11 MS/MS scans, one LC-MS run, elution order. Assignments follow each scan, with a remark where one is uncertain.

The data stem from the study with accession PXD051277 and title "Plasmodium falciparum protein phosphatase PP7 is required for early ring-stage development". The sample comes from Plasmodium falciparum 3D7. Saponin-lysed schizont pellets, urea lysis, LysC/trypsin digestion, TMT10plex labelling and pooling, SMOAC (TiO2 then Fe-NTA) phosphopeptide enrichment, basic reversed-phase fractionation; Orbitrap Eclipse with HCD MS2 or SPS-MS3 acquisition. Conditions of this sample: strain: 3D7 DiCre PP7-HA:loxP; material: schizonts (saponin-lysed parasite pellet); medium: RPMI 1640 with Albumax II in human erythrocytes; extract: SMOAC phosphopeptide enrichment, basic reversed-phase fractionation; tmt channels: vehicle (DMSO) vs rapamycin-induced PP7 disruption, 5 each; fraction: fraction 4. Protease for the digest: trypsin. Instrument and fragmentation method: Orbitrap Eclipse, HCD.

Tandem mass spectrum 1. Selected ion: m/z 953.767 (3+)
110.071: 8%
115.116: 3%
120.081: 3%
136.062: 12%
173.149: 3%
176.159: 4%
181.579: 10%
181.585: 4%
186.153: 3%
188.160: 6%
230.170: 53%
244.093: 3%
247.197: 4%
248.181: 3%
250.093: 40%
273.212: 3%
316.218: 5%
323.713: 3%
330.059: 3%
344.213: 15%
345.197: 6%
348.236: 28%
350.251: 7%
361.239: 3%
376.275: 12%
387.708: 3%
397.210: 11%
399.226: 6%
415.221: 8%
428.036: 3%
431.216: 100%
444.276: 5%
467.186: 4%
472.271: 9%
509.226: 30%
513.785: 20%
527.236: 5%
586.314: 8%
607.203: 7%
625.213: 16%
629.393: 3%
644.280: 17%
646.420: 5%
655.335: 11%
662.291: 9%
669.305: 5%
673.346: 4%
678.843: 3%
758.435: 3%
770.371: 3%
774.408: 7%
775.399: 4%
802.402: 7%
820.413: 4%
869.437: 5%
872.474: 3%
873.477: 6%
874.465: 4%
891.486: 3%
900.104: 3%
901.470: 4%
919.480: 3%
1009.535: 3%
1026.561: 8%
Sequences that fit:
  [+229.1629]-NQNSFVM[+15.9949]NNET[+79.9663]NDHNENRK[+229.1629] [90%]
  [+229.1629]-NQNS[+79.9663]FVM[+15.9949]NNETNDHNENRK[+229.1629] [10%]
Ions assigned (first sequence):
y1: 376.28
y3: 646.42
y3 2+: 323.71
y6: 1026.56
y6 2+: 513.79
b1: 344.21
b2: 472.27
b3: 586.31
b4: 673.35
b5: 820.41
b6: 919.48
y3-NH3: 629.39
y4-NH3: 758.44
y5-NH3: 872.47
y6-NH3: 1009.54
b4-H2O: 655.34
b5-H2O: 802.40
b6-H2O: 901.47
a1: 316.22
a2: 444.28
a6: 891.49
imm. H: 110.07
imm. F: 120.08
tag ion: 230.17

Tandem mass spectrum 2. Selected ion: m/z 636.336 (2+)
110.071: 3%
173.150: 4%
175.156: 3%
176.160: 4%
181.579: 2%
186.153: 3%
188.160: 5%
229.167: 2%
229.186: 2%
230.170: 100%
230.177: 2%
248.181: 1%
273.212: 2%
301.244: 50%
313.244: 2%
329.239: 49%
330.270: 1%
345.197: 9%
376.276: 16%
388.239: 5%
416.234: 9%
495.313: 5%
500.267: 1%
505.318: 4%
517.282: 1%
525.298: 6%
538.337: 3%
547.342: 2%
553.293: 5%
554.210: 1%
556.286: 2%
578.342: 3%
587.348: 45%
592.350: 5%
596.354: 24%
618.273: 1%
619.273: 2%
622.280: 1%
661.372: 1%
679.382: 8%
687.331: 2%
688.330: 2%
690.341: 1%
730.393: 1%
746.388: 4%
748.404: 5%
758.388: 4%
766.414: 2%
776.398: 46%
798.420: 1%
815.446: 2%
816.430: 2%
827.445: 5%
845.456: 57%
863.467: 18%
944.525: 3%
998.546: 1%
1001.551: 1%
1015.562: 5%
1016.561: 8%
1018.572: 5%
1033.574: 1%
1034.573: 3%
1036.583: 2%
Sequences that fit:
  [+229.1629]-VPS[+79.9663]SSEK[+229.1629] [98%]
Ions assigned:
y1: 376.28
y2: 505.32
y3: 592.35
y4: 679.38
b1: 329.24
y4-H2O: 661.37
y5-H3PO4: 748.40
y6-H3PO4: 845.46
b3-H3PO4: 495.31
b6-H3PO4: 798.42
a1: 301.24
precursor-H3PO4 2+: 587.35
tag ion: 230.17

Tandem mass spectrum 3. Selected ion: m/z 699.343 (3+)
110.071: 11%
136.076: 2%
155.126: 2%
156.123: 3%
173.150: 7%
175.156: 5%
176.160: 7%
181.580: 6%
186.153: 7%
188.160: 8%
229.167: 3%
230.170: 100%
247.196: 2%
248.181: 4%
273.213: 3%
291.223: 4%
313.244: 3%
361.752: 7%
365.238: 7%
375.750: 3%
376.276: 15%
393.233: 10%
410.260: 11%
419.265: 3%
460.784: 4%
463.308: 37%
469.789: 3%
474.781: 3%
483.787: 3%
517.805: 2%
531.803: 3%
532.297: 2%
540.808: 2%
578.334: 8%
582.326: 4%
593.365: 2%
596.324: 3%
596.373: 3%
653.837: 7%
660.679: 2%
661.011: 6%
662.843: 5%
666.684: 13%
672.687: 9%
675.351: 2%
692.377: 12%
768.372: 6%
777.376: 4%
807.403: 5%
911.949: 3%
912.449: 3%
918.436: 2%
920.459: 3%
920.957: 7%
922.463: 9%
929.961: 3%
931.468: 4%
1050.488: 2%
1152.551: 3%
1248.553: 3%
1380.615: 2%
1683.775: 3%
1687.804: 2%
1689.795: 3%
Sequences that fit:
  [+229.1629]-YK[+229.1629]S[+79.9663]ENEDNDSK[+229.1629] [99%]
Ions assigned:
y1: 376.28
y2: 463.31
y3: 578.33
y4: 692.38
y5: 807.40
y7: 1050.49
b1: 393.23
b2 2+: 375.75
y4-NH3: 675.35
y6-H2O: 918.44
y9-H3PO4: 1248.55
b3-H3PO4 2+: 410.26
b4-H3PO4 2+: 474.78
b5-H3PO4 2+: 531.80
b6-H3PO4 2+: 596.32
b7-H3PO4 2+: 653.84
b9-H3PO4 2+: 768.37
a1: 365.24
precursor-H3PO4 3+: 666.68
imm. Y: 136.08
tag ion: 230.17

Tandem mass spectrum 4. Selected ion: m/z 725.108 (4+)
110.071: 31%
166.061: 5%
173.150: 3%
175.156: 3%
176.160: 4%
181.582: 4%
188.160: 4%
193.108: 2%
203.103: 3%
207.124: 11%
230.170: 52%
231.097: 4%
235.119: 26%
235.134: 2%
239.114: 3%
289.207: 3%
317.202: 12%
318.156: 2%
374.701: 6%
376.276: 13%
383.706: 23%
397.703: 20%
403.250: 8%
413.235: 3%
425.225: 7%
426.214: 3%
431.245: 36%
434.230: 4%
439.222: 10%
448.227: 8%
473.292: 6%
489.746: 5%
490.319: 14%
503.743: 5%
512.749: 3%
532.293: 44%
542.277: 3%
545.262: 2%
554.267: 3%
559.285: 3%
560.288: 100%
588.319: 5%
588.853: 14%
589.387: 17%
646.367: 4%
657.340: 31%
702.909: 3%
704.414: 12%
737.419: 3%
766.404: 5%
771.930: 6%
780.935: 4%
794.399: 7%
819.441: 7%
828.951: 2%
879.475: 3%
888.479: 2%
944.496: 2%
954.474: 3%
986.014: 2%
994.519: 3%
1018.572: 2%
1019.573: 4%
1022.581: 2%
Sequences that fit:
  [+229.1629]-SNEPHTETNSS[+79.9663]IDK[+229.1629]DDVNK[+229.1629] [75%]
  [+229.1629]-SNEPHTETNS[+79.9663]SIDK[+229.1629]DDVNK[+229.1629] [10%]
  [+229.1629]-SNEPHTET[+79.9663]NSSIDK[+229.1629]DDVNK[+229.1629] [10%]
Ions assigned (first sequence):
y1: 376.28
y2: 490.32
y3: 589.39
y4: 704.41
y5: 819.44
y6 2+: 588.85
y7 2+: 646.37
y8 2+: 702.91
b1: 317.20
b2: 431.25
b3: 560.29
b4: 657.34
b5: 794.40
b5 2+: 397.70
b6 2+: 448.23
b7 2+: 512.75
y2-NH3: 473.29
y9-H3PO4 2+: 737.42
y10-H3PO4 2+: 780.94
y12-H3PO4 2+: 888.48
b2-H2O: 413.24
b3-H2O: 542.28
b6-H2O 2+: 439.22
b7-H2O 2+: 503.74
b8-H2O 2+: 554.27
a1: 289.21
a2: 403.25
a3: 532.29
a5: 766.40
int(TE-CO): 203.10
int(PH-CO): 207.12
int(TE): 231.10
int(PH): 235.12
int(HT): 239.11
int(DK[+229.1629]D): 588.32
imm. H: 110.07
tag ion: 230.17

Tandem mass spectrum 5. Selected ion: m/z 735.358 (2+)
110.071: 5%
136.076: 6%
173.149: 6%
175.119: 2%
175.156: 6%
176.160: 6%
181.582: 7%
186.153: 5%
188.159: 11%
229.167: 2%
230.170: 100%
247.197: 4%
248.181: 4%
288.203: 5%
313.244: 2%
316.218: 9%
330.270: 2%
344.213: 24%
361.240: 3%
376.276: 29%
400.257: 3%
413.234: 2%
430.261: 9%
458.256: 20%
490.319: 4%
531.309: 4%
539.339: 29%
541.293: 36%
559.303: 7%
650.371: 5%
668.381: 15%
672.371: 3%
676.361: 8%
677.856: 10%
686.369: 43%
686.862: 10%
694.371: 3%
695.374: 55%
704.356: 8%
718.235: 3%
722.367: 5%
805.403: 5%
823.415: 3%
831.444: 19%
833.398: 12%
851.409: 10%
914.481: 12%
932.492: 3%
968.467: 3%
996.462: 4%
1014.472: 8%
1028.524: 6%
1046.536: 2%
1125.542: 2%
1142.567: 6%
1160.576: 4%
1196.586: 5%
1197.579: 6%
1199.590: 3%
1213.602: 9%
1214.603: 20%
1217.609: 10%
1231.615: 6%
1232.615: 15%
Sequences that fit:
  [+229.1629]-NNT[+79.9663]YEYK[+229.1629] [99%]
Ions assigned:
y1: 376.28
y2: 539.34
y3: 668.38
y4: 831.44
b1: 344.21
b2: 458.26
y3-H2O: 650.37
y5-H3PO4: 914.48
y6-H3PO4: 1028.52
b3-H3PO4: 541.29
b4-H3PO4: 704.36
b5-H3PO4: 833.40
b6-H3PO4: 996.46
a1: 316.22
a2: 430.26
precursor-H3PO4 2+: 686.37
imm. Y: 136.08
tag ion: 230.17

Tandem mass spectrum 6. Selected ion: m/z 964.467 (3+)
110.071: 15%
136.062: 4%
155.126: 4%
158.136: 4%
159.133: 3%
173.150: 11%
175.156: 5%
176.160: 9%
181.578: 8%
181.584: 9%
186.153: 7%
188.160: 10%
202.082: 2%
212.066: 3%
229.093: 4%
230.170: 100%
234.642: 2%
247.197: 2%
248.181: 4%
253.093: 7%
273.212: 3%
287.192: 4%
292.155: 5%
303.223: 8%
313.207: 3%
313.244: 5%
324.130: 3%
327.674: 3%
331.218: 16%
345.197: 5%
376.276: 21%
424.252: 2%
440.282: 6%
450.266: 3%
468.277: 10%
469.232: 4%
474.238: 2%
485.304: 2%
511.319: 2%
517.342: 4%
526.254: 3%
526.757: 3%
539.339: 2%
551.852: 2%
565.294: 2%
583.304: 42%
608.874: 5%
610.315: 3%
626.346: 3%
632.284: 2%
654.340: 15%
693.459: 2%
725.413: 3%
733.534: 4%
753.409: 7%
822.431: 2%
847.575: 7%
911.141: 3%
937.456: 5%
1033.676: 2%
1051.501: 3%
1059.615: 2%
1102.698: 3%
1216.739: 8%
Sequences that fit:
  [+229.1629]-THDAVS[+79.9663]DNNNSINS[+79.9663]SVNK[+229.1629]K[+229.1629] [98%]
Ions assigned:
y1: 376.28
y2: 733.53
y3: 847.58
y5: 1033.68
y5 2+: 517.34
b1: 331.22
b2: 468.28
b2 2+: 234.64
b3: 583.30
b3 2+: 292.16
b4: 654.34
b4 2+: 327.67
b5: 753.41
y6-H3PO4: 1102.70
y6-H3PO4 2+: 551.85
y7-H3PO4: 1216.74
y7-H3PO4 2+: 608.87
b2-H2O: 450.27
b3-H2O: 565.29
b6-H3PO4: 822.43
b7-H3PO4: 937.46
b7-H3PO4 2+: 469.23
b8-H3PO4: 1051.50
b8-H3PO4 2+: 526.25
a1: 303.22
a2: 440.28
a4: 626.35
a5: 725.41
int(NS): 202.08
int(NN): 229.09
int(HD): 253.09
int(HDA): 324.13
imm. H: 110.07
tag ion: 230.17
b8-H3PO4 2+ M+1: 526.76

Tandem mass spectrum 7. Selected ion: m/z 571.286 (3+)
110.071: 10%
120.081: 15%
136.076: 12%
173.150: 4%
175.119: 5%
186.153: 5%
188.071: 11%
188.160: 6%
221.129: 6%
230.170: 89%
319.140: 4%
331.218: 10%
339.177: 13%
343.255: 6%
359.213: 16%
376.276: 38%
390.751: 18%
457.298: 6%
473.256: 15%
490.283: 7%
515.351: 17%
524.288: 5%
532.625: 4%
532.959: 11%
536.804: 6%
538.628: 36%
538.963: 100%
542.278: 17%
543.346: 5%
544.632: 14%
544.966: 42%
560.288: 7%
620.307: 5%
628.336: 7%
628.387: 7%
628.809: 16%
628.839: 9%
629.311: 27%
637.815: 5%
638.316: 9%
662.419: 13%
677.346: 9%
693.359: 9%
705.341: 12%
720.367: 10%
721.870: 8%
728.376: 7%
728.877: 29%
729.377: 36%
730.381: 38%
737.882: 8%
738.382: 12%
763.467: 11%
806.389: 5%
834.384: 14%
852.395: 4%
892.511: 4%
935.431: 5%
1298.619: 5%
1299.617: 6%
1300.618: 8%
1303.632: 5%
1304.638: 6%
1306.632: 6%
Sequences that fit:
  [+229.1629]-ENS[+79.9663]YETFRK[+229.1629] [99%]
Ions assigned:
y1: 376.28
y4 2+: 390.75
y6 2+: 536.80
y7 2+: 620.31
b1: 359.21
b2: 473.26
y2-NH3: 515.35
y3-NH3: 662.42
y4-NH3: 763.47
y5-NH3: 892.51
y8-H3PO4 2+: 628.34
b3-H3PO4: 542.28
b4-H3PO4: 705.34
b5-H3PO4: 834.38
b6-H3PO4: 935.43
a1: 331.22
precursor-H3PO4 3+: 538.63
imm. F: 120.08
imm. Y: 136.08
tag ion: 230.17
y8-H3PO4 2+ M+1: 628.84

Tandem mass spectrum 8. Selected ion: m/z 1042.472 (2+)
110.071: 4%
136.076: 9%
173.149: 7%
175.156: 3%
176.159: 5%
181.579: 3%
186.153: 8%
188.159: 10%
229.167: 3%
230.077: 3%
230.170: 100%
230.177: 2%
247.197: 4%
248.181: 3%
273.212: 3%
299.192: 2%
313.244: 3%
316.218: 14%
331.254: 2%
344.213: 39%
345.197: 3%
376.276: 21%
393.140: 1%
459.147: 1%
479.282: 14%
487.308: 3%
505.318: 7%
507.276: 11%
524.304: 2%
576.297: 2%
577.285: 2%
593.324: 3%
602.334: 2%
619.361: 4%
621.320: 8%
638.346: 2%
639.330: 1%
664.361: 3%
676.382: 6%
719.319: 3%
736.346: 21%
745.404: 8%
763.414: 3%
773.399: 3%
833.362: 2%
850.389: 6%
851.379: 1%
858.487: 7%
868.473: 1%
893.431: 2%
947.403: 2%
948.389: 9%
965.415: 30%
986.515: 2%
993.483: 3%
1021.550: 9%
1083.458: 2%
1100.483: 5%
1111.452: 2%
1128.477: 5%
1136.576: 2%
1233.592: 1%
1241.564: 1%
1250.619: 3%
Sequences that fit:
  [+229.1629]-NYNDNDYIS[+79.9663]GNEK[+229.1629] [99%]
Ions assigned:
y1: 376.28
y2: 505.32
y3: 619.36
y4: 676.38
b1: 344.21
b2: 507.28
b3: 621.32
b4: 736.35
b5: 850.39
b6: 965.42
b7: 1128.48
b8: 1241.56
y2-H2O: 487.31
y3-NH3: 602.33
y5-H3PO4: 745.40
y6-H3PO4: 858.49
y7-H3PO4: 1021.55
y8-H3PO4: 1136.58
y9-H3PO4: 1250.62
b4-NH3: 719.32
b5-NH3: 833.36
b6-H2O: 947.40
b6-NH3: 948.39
b7-NH3: 1111.45
a1: 316.22
a2: 479.28
a3: 593.32
a7: 1100.48
precursor-H3PO4 2+: 993.48
int(ND): 230.08
int(YND): 393.14
int(NDND): 459.15
imm. Y: 136.08
tag ion: 230.17

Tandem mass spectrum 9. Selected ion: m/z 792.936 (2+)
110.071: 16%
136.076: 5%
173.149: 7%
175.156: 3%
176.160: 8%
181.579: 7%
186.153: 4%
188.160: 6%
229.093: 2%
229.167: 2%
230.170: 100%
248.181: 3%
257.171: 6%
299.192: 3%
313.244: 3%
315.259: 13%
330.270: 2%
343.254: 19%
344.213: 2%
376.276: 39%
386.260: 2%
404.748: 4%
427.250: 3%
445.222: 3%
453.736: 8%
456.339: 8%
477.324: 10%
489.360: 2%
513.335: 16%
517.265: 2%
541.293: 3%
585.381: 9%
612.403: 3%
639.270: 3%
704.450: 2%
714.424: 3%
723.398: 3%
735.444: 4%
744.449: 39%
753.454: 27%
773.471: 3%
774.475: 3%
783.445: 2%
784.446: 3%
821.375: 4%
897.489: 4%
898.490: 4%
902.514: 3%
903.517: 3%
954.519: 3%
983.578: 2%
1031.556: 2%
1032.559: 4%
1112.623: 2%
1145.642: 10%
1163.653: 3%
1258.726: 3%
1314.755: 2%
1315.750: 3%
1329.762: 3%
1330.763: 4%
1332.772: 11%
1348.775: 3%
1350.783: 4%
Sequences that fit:
  [+229.1629]-ILEES[+79.9663]NITK[+229.1629] [99%]
Ions assigned:
y1: 376.28
y2: 477.32
y4: 704.45
b1: 343.25
b2: 456.34
b3: 585.38
b4: 714.42
y4-NH3 2+: 344.21
y5-H3PO4: 773.47
y6-H3PO4: 902.51
y7-H3PO4: 1031.56
b5-H3PO4: 783.45
b6-H3PO4: 897.49
a1: 315.26
tag ion: 230.17
b6-H3PO4 M+1: 898.49

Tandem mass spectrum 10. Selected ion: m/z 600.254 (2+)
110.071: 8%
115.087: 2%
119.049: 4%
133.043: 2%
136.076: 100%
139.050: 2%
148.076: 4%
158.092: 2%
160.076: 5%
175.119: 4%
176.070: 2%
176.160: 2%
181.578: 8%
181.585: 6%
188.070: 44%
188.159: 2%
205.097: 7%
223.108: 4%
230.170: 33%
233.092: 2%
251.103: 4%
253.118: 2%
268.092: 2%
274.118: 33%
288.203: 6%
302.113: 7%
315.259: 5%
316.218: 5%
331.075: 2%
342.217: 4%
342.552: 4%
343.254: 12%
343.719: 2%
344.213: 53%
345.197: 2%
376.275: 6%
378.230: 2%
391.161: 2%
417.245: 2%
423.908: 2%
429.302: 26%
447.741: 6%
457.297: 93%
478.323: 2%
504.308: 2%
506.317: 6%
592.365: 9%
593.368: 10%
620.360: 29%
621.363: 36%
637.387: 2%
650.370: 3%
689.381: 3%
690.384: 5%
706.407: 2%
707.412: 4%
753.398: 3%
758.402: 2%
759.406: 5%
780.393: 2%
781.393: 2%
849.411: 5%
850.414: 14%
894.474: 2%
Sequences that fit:
  [+229.1629]-NLYC[+57.0215]S[+79.9663]YA [95%]
Ions assigned:
y2: 253.12
b1: 344.21
b2: 457.30
b3: 620.36
b4: 780.39
b5-H3PO4: 849.41
a1: 316.22
a2: 429.30
a3: 592.37
imm. C(cam): 133.04
imm. Y: 136.08
tag ion: 230.17

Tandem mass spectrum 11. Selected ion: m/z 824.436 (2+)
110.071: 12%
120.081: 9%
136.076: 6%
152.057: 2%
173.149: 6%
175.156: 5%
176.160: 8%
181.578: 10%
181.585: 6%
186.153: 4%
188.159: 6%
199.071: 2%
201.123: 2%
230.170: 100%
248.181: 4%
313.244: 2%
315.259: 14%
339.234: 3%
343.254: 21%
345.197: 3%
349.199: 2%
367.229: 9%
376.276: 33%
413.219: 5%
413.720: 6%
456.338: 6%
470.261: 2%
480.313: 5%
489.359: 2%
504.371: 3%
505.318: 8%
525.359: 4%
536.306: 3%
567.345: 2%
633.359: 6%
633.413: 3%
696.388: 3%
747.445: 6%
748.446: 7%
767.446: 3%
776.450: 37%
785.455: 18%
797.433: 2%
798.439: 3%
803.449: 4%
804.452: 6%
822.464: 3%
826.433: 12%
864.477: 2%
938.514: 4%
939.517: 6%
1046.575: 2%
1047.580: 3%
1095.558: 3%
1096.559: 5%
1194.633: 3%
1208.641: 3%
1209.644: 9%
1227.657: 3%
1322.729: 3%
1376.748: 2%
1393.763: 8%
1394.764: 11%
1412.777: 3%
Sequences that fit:
  [+229.1629]-IIS[+79.9663]YDLEEK[+229.1629] [98%]
Ions assigned:
y1: 376.28
y2: 505.32
y4: 747.45
b1: 343.25
b2: 456.34
b3-H3PO4: 525.36
b5-H3PO4: 803.45
a1: 315.26
imm. Y: 136.08
tag ion: 230.17